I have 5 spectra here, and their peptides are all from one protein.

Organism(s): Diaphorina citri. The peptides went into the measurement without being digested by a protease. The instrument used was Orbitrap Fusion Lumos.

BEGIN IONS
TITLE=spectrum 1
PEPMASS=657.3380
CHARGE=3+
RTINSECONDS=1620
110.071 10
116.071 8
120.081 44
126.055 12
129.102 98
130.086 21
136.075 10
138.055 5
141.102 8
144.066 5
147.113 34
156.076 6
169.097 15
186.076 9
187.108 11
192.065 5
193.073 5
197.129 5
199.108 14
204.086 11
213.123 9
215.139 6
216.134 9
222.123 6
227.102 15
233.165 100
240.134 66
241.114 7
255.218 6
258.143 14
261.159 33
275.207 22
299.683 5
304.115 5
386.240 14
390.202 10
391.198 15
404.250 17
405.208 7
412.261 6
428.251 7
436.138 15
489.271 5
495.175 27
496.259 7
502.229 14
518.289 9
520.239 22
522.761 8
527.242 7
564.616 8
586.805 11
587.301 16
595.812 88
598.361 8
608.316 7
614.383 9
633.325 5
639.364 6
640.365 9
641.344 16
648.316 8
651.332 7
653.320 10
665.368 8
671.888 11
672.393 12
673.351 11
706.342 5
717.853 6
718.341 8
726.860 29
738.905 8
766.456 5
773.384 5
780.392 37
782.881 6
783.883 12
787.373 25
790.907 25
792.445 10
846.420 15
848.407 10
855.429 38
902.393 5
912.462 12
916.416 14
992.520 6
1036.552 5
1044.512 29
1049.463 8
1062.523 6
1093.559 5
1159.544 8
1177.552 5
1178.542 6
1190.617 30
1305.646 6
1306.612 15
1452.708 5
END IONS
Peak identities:
  120.081 immonium F
  129.102 y1-H2O
  130.086 y1-NH3
  136.075 immonium Y
  147.113 y1
  199.108 internal-PT
  233.165 a2
  240.134 internal-EK-H2O
  258.143 internal-EK
  261.159 b2
  275.207 y2
  386.240 y3-H2O
  390.202 b3
  391.198 internal-KFD
  404.250 y3
  520.239 internal-EKFD
  527.242 internal-PGDEK
  586.805 y10-H2O^2
  587.301 y10-NH3^2
  595.812 y10^2
  608.316 y15^3
  651.332 parent-H2O^3
  653.320 y11^2
  665.368 b5
  673.351 y6
  717.853 b12-NH3^2
  718.341 y12-NH3^2
  726.860 y12^2
  780.392 b6
  783.883 b13^2
  790.907 y13^2
  846.420 y14-H2O^2
  848.407 b14^2
  855.429 y14^2
  992.520 y8
  1093.559 y9
  1190.617 y10
  1305.646 y11
  1452.708 y12
Candidate peptides: {"FIEKFDPTYRPGDEKK": "firm"}

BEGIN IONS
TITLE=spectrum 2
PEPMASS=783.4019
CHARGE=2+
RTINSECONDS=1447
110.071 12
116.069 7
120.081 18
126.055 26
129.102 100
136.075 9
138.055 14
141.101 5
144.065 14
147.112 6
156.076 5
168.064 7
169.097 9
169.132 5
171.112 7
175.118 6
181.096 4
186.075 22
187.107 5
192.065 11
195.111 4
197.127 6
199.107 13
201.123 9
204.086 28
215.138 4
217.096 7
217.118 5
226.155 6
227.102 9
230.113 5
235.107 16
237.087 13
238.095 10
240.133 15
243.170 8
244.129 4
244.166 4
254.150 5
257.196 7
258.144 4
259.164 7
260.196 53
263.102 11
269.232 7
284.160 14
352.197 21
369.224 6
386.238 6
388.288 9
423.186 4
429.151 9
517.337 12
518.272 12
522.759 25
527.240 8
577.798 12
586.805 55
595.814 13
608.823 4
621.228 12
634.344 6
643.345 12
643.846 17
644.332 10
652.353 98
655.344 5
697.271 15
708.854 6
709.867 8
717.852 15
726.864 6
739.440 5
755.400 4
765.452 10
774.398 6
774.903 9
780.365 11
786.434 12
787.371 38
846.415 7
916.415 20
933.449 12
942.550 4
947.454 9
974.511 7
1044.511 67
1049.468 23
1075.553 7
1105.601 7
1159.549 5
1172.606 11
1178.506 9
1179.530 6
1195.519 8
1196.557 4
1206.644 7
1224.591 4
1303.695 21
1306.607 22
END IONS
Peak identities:
  120.081 immonium F
  136.075 immonium Y
  235.107 a2
  243.170 y2-NH3
  260.196 y2
  263.102 b2
  386.238 internal-EKK
  388.288 y3
  517.337 y4
  518.272 internal-PTYR
  643.345 y11-H2O^2
  643.846 y11-NH3^2
  652.353 y11^2
  655.344 internal-PGDEKK
  708.854 b12-H2O^2
  709.867 y12^2
  717.852 b12^2
  774.398 parent-H2O^2
  774.903 parent-H2O^2 M+1
  780.365 b6
  786.434 y7
  1049.468 b9
  1105.601 y9
  1178.506 b10
  1206.644 y10
  1303.695 y11
  1306.607 b11
Candidate peptides: {"FDPTYRPGDEKKL": "firm"}

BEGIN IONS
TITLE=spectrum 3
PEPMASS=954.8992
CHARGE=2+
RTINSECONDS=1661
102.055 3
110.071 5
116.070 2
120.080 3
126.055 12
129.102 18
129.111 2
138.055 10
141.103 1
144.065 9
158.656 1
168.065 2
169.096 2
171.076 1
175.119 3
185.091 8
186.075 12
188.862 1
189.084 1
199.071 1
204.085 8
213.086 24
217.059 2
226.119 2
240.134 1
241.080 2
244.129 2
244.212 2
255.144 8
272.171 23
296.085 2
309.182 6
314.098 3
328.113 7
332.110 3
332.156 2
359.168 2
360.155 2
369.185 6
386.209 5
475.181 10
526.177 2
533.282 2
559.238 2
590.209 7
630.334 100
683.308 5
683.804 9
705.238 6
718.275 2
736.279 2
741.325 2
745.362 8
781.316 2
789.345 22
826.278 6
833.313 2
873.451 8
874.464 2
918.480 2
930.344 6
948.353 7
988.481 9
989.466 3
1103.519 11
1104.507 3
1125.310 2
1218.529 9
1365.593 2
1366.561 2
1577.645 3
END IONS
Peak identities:
  102.055 a1
  120.080 immonium F
  175.119 y1
  185.091 internal-DP-CO
  189.084 a2
  199.071 b2-H2O
  213.086 internal-DP
  244.129 internal-DK
  255.144 y2-NH3
  272.171 y2
  314.098 b3-H2O
  328.113 internal-DPD
  332.110 b3
  359.168 internal-PFN
  360.155 internal-PDF
  369.185 y3-NH3
  386.209 y3
  475.181 internal-DPDF
  526.177 b5-H2O
  533.282 y4
  590.209 internal-PDFDD
  630.334 y5
  683.308 y11^2
  705.238 internal-PDFDDD
  745.362 y6
  789.345 y13^2
  873.451 y7
  988.481 y8
  1103.519 y9
  1218.529 y10
  1365.593 y11
Candidate peptides: {"ESDPDFDDDKDPFNPR": "firm"}

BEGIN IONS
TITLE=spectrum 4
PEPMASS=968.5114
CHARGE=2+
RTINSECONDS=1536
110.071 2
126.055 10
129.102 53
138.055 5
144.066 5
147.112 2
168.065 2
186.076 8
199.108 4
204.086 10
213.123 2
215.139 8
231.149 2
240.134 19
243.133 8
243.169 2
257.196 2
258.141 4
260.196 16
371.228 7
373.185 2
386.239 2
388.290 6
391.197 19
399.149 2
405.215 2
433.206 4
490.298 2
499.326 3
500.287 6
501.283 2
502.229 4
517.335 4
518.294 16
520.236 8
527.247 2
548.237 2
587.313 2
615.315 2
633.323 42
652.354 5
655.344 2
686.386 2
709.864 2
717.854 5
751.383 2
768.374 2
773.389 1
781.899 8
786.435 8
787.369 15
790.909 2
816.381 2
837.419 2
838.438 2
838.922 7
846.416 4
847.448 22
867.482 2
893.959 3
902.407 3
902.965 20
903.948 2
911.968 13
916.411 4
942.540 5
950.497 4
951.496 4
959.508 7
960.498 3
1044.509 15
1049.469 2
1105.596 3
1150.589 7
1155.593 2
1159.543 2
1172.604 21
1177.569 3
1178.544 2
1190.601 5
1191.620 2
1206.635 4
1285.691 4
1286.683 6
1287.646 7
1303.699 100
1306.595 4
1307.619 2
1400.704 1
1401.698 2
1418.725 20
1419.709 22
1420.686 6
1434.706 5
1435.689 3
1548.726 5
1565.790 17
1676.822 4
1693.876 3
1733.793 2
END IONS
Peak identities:
  199.108 internal-PT
  215.139 a2
  243.133 b2
  243.169 y2-NH3
  257.196 internal-KK
  260.196 y2
  371.228 b3
  386.239 internal-EKK
  388.290 y3
  391.197 internal-KFD
  399.149 internal-PGDE
  405.215 internal-EKF
  490.298 a4
  499.326 y4-H2O
  500.287 b4-H2O
  517.335 y4
  518.294 b4
  520.236 internal-EKFD
  527.247 internal-PGDEK
  615.315 b5-H2O
  633.323 b5
  652.354 y11^2
  655.344 internal-PGDEKK
  709.864 y12^2
  786.435 y7
  838.438 y14-H2O^2
  838.922 b14^2
  847.448 y14^2
  893.959 b15-H2O^2
  902.965 b15^2
  911.968 y15^2
  942.540 y8
  959.508 parent-H2O^2
  1105.596 y9
  1150.589 b9
  1206.635 y10
  1285.691 y11-H2O
  1286.683 y11-NH3
  1287.646 b11-NH3
  1303.699 y11
  1400.704 y12-H2O
  1401.698 y12-H2O M+1
  1418.725 y12
  1548.726 b13
  1565.790 y13
  1676.822 b14
  1693.876 y14
Candidate peptides: {"IEKFDPTYRPGDEKKL": "firm"}

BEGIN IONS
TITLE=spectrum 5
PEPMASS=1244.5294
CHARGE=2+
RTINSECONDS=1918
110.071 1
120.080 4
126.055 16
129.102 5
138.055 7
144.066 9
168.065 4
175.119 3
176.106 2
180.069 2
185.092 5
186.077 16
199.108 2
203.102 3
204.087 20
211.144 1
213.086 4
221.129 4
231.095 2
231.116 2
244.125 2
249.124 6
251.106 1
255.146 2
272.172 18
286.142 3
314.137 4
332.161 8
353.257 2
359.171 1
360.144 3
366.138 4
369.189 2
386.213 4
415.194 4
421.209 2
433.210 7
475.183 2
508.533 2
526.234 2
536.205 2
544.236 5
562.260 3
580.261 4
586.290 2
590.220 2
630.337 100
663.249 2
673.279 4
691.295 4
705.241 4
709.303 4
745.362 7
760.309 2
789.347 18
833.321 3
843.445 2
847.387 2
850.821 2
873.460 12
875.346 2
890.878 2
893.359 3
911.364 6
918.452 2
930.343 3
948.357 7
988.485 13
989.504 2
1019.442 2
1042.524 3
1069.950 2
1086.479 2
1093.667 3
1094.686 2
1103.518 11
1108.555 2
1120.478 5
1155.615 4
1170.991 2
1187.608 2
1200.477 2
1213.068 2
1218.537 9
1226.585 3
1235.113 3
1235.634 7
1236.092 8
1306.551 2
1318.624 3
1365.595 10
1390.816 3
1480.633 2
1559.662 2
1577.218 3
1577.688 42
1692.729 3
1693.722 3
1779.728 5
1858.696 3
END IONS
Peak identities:
  120.080 immonium F
  175.119 y1
  185.092 internal-DP-CO
  203.102 internal-TT
  213.086 internal-DP
  221.129 a2
  231.116 b2-H2O
  249.124 b2
  255.146 y2-NH3
  272.172 y2
  332.161 b3-H2O
  359.171 internal-PFN
  369.189 y3-NH3
  386.213 y3
  433.210 b4-H2O
  475.183 internal-DPDF
  580.261 b5
  630.337 y5
  691.295 b6-H2O
  705.241 internal-PDFDDD
  709.303 b6
  745.362 y6
  789.347 y13^2
  873.460 y7
  893.359 b8-H2O
  911.364 b8
  988.485 y8
  1069.950 y18^2
  1086.479 y9-NH3
  1103.518 y9
  1120.478 y19^2
  1170.991 y20^2
  1218.537 y10
  1365.595 y11
  1480.633 y12
  1559.662 y13-H2O
  1577.688 y13
  1692.729 y14
  1693.722 y14 M+1
  1779.728 y15
  1858.696 b16
Candidate peptides: {"FTTTEESDPDFDDDKDPFNPR": "firm"}

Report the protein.
Uncharacterized protein LOC103515486 (LOC103515486, A0A1S3DC36).

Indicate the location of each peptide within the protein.
FTTTEESDPDFDDDKDPFNPR (46-66), ESDPDFDDDKDPFNPR (51-66), FIEKFDPTYRPGDEKK (72-87), IEKFDPTYRPGDEKKL (73-88), FDPTYRPGDEKKL (76-88).

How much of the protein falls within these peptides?
Together they cover 38 out of 172 residues (22%).